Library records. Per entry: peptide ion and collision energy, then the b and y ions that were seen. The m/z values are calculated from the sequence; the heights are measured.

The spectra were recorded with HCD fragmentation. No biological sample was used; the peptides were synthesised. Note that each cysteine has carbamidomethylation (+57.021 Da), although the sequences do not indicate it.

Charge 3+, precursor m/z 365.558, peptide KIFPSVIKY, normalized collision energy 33
310.176, 100 (y2+)
389.255, 71 (b3+)
242.186, 56 (b2+)
182.081, 51 (y1+)
423.260, 38 (y3+)
573.340, 16 (b5+)
486.307, 9 (b4+)
609.361, 9 (y5+)
522.329, 7 (y4+)

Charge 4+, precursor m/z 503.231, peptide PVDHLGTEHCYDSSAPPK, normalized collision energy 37
341.218, 100 (y3+)
244.166, 66 (y2+)
449.214, 28 (b4+)
147.113, 23 (y1+)
712.799, 21 (b12++)
849.410, 12 (b8+)
586.320, 12 (y6+)
562.298, 12 (b5+)
573.753, 12 (b10++)
312.155, 11 (b3+)
493.738, 11 (b9++)
171.113, 10 (y3++)
701.346, 8 (y7+)
412.255, 8 (y4+)
475.535, 8 (b12+++)
499.287, 7 (y5+)
864.410, 6 (y8+)
724.809, 5 (y13++)
756.315, 5 (b13++)
197.128, 5 (b2+)
521.237, 4 (y14+++)
382.838, 4 (b10+++)
986.469, 4 (b9+)

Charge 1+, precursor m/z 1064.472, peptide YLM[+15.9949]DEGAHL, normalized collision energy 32
269.161, 100 (y2+)
397.219, 35 (y4+)
526.262, 25 (y5+)
933.377, 18 (b8+)
340.198, 16 (y3+)
641.289, 16 (y6+)
788.324, 10 (y7+)
277.155, 6 (b2+)
796.318, 5 (b7+)
725.281, 4 (b6+)
539.217, 4 (b4+)
424.190, 4 (b3+)
668.260, 2 (b5+)
901.408, 2 (y8+)

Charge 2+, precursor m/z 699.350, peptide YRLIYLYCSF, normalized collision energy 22
985.551, 100 (b7+)
253.118, 76 (y2+)
822.487, 75 (b6+)
413.149, 54 (y3+)
166.086, 46 (y1+)
546.340, 40 (b4+)
576.212, 34 (y4+)
709.403, 17 (b5+)
852.360, 17 (y6+)
493.279, 14 (b7++)